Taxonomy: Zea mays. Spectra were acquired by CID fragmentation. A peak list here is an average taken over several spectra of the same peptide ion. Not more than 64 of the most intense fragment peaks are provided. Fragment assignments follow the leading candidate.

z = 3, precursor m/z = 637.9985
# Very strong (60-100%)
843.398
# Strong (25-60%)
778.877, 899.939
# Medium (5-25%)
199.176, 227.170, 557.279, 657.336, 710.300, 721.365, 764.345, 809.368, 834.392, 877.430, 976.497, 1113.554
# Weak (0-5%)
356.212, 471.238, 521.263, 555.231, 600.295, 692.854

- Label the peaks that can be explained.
  521.26 y_4, 764.35 y_6, 877.43 y_7, 976.50 y_8, 1113.55 y_9, 557.28 y_9^2+, 657.34 y_11^2+, 692.85 y_12^2+, 721.37 y_13^2+, 778.88 y_14^2+, 843.40 y_15^2+, 899.94 y_16^2+, 600.30 y_16^3+, 227.17 b_2, 356.21 b_3, 471.24 b_4, 834.39 y_15-H2O^2+, 199.18 a_2

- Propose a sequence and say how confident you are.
  LLEDGATVHVLNETWSK
Conf.: very high, 99%